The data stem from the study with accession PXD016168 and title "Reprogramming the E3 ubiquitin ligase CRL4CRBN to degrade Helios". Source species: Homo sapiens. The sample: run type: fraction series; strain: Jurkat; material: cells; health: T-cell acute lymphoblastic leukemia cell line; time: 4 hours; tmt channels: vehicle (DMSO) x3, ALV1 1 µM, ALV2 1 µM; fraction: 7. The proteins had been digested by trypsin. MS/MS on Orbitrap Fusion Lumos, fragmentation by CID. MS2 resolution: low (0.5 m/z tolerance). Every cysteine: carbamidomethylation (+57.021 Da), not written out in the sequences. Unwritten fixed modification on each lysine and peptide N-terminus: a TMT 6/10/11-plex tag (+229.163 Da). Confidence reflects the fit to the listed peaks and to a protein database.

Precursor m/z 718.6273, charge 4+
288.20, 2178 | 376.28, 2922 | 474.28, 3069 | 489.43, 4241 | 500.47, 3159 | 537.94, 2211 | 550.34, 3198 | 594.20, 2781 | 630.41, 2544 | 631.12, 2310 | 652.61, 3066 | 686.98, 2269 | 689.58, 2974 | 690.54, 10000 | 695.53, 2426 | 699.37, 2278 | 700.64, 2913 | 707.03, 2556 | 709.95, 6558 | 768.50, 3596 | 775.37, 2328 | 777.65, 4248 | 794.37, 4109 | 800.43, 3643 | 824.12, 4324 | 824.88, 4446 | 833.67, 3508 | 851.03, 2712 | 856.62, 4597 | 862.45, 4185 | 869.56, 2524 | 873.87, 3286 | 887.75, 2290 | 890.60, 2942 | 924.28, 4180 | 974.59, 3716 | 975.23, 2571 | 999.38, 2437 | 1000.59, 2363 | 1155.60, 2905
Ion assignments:
288.20 y2 +IR
630.41 y5 +VNE
1155.60 y10
873.87 y15^2
924.28 y16^2 +T
974.59 y17^2 +T
800.43 y21^3
474.28 b2 +ED
700.64 b4 +LL
887.75 b14^2
699.37 b17^3 +LAH
862.45 b21^3
768.50 b12-H2O^2
777.65 b12^2 or y6
Proposed peptide: EDLLSHTTAELNYGLAHFVNEIR (confidence 90%)
Modified residues: only the fixed ones | Formula: C125[13C]4H200N33[15N]O40 | Error: +1.2 ppm | Intensity explained: 33% | Protein: Zinc finger MYM-type protein 2 (ZMYM2, Q9UBW7) | Location: 1108-1130 | Species: Homo sapiens | Measured neutral mass: 2870.480 Da | Residues the ladder does not order: E1-D2, S5-H6, A9-Y13, L15-H17, V19-E21, I22-R23